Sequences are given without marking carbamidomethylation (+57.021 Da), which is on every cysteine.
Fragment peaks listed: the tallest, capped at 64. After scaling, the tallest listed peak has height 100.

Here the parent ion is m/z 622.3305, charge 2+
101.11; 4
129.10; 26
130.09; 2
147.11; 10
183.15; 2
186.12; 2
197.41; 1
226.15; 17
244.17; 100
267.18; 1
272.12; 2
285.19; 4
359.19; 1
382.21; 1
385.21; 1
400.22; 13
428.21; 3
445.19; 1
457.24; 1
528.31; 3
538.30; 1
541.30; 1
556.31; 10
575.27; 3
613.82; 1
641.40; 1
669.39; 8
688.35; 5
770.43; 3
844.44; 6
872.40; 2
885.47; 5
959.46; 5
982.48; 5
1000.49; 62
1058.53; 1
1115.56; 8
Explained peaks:
101.11	a1
129.10	y1-H2O
130.09	y1-NH3
147.11	y1
186.12	b2
226.15	y2-H2O
244.17	y2
267.18	b3-H2O
272.12	int GVD
285.19	b3
359.19	y3
382.21	b4-H2O
385.21	y7-H2O++
400.22	b4
445.19	int ITDD
457.24	b5
528.31	a6
538.30	b6-H2O
556.31	b6
575.27	y5
613.82	prec-NH3++
641.40	a7
669.39	b7
688.35	y6
770.43	b8
844.44	y8
885.47	b9
959.46	y9
982.48	b10-H2O
1000.49	b10
1058.53	y10
1115.56	y11
Matches:
- KGVDGVITDDPK [99%]
Molecular formula: C53H90N14O20
Monoisotopic mass: 1242.6456 Da
Precursor error: +0.7 ppm
Intensity explained: 97%
Bond coverage: 11 of 11
Protein: GP-PDE domain-containing protein (SMACR_06553, A0A8S8ZZJ5)
Organism: Sordaria macrospora
Measured neutral mass: 1242.646 Da

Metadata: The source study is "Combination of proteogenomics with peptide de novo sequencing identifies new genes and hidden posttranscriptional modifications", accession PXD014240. The sample material stems from Sordaria macrospora. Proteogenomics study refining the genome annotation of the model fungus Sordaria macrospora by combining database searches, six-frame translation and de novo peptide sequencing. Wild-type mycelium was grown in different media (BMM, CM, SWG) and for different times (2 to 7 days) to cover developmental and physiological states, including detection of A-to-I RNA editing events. Proteins were proteolysed with trypsin.